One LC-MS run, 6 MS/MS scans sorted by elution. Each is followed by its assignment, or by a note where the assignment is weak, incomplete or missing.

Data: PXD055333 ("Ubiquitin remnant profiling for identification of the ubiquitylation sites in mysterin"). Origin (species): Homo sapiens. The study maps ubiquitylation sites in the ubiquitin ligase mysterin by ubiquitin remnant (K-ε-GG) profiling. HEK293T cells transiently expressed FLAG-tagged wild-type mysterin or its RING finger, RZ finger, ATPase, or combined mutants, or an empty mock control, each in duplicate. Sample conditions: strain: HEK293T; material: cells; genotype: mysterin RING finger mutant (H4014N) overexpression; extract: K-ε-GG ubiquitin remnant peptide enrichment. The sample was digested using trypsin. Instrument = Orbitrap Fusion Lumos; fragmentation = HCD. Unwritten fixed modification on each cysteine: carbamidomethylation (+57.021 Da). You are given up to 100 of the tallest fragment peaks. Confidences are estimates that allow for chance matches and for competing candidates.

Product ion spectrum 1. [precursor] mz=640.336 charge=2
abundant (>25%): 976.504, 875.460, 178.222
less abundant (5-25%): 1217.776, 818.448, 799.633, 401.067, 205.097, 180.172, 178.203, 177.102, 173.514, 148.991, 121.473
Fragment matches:
177.102  a2+
205.097  b2+
818.448  y7+
875.460  y8+
976.504  y9+
Top candidate: GFVTGGADK[GG]SVK
Confidence: 80%
Competing matches: GFVTGGADKSVK[GG] (prob. 10%)

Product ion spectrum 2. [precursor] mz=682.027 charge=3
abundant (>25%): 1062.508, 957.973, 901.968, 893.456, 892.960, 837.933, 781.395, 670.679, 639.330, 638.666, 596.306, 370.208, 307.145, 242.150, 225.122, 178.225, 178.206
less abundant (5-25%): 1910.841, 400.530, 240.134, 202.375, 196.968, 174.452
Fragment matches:
225.122  b2-NH3+
242.150  b2+
307.145  y2+
370.208  b3+
781.395  y12++
837.933  y13++
892.960  y14-H2O++
893.456  y14-NH3++
901.968  y14++
1062.508  y9+
Top candidate: LQQIK[GG]EKPSGWSQICK
Confidence: 80%
Competing matches: LQQIKEK[GG]PSGWSQICK (prob. 10%)

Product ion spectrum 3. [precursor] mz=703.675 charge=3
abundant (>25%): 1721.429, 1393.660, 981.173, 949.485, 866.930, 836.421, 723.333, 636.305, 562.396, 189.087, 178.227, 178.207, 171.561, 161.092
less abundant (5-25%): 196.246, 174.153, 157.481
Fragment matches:
161.092  a2+
189.087  b2+
636.305  y5+
723.333  y6+
836.421  y7+
866.930  y14++
949.485  y8+
1393.660  y12+
Top candidate: TSSTPK[GG]TNNDILSSCEIK
Confidence: 90%
Competing matches: nothing close

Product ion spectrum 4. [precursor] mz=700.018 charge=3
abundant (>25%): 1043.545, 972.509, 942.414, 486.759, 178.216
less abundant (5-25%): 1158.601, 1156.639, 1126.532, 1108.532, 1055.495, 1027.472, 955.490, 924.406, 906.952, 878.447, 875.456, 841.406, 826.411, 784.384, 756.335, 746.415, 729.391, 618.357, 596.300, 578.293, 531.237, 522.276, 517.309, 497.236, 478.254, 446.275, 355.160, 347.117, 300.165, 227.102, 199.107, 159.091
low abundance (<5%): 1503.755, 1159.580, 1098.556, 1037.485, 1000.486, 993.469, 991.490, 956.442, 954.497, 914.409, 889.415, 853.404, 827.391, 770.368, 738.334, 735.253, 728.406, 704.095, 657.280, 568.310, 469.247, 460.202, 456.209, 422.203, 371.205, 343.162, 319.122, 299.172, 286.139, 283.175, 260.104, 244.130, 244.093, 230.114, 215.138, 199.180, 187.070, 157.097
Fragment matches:
157.097  b2+
159.091  Imm-W
187.070  int(GE)
199.107  int(PE-CO)
227.102  int(PE)
230.114  int(QT)
244.093  int(GEG)
260.104  int(VC)
286.139  b3+
300.165  int(GK[GG])
319.122  int(CW-CO)
343.162  b4+
347.117  int(CW)
355.160  int(PEQ)
371.205  int(WLA)
422.203  b5-H2O+
446.275  y3+
456.209  int(PEQT)
460.202  int(CWL)
486.759  y8++
497.236  b6+
517.309  y4+
522.276  y9++
531.237  int(CWLA)
568.310  a7+
578.293  b7-H2O+
596.300  b7+
618.357  y5+
728.406  y6-H2O+
729.391  y6-NH3+
746.415  y6+
756.335  b8+
875.456  y7+
878.447  y15++
906.952  y16++
924.406  b9-H2O+
942.414  b9+
954.497  y8-H2O+
955.490  y8-NH3+
972.509  y8+
1037.485  b10-H2O+
1043.545  y9+
1055.495  b10+
1108.532  b11-H2O+
1126.532  b11+
1156.639  y10+
Top candidate: VGEGPGVCWLAPEQTAGK[GG]K
Confidence: 99%
Competing matches: nothing close

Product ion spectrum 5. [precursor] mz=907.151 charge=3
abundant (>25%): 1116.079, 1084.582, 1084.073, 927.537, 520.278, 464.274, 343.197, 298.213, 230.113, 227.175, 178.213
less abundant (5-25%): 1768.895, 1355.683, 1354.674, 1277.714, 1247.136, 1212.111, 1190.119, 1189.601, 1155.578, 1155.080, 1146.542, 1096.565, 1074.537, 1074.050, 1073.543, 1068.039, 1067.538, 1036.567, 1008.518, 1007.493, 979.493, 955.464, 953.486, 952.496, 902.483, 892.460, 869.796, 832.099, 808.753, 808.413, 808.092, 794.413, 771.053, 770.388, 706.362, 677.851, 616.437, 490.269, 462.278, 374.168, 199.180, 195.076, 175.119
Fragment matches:
199.180  a2+
227.175  b2+
298.213  b3+
520.278  y4+
677.851  y11++
706.362  y5+
892.460  y7+
952.496  y15++
1007.493  y8+
1073.543  y17++
1074.050  y17++ 13C
1146.542  y18-NH3++
1155.080  y18++
1155.578  y18++ 13C
1247.136  y20++
1354.674  y11+
1355.683  y11+ 13C
Top candidate: LLALYNQGHIK[GG]PHIDSVWPFEK
Confidence: 90%
Competing matches: nothing close

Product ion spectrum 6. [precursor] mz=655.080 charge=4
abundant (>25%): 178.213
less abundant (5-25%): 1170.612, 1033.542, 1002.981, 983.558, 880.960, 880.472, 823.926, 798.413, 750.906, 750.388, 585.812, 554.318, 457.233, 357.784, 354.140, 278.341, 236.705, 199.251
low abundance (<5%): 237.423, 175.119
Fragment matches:
175.119  y1+
354.140  b3-H2O+
585.812  y8++
750.388  y11++
823.926  y12++
880.472  y13++
1033.542  y7+
1170.612  y8+
Top candidate: EQNLNMQLFSEIHNLQNK[GG]FR
Confidence: 90%
Competing matches: nothing close